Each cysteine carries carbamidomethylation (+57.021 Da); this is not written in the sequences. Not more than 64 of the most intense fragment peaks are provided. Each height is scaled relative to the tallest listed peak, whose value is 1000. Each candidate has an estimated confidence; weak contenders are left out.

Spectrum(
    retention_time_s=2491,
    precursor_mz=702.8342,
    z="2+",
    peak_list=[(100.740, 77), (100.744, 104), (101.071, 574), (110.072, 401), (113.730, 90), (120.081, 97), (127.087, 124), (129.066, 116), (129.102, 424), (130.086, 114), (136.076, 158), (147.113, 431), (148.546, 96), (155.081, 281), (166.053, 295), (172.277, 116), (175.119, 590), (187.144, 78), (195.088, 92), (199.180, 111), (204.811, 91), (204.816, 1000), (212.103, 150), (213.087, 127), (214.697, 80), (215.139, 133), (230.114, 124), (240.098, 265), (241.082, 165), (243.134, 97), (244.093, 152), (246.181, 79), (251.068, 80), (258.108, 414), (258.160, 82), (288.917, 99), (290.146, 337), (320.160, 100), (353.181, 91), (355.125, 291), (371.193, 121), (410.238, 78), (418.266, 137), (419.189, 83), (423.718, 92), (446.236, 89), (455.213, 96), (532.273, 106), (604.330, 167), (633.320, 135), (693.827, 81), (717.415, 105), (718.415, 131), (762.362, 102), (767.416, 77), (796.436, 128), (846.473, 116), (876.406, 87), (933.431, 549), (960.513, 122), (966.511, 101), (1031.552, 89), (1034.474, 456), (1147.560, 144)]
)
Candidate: QELTGNETLEDR
Probability: 0.99
Modified residues: none
Calculated mass: 1403.6529 Da
Precursor mass error: +0.7 ppm
Cleavages seen: 10 of 11
Stretches of unproven order: Q1-E2
Marked peaks: 101.071 -> a1; 175.119 -> y1; 230.114 -> a2; 240.098 -> b2-H2O; 241.082 -> b2-NH3; 258.108 -> b2; 290.146 -> y2; 353.181 -> b3-H2O; 371.193 -> b3; 419.189 -> y3; 455.213 -> b4-NH3; 532.273 -> y4; 633.320 -> y5; 693.827 -> precursor-H2O^2+; 762.362 -> y6; 876.406 -> y7; 933.431 -> y8; 1034.474 -> y9; 1147.560 -> y10

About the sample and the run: Proteins were subjected to digestion with trypsin. MS used: Q Exactive.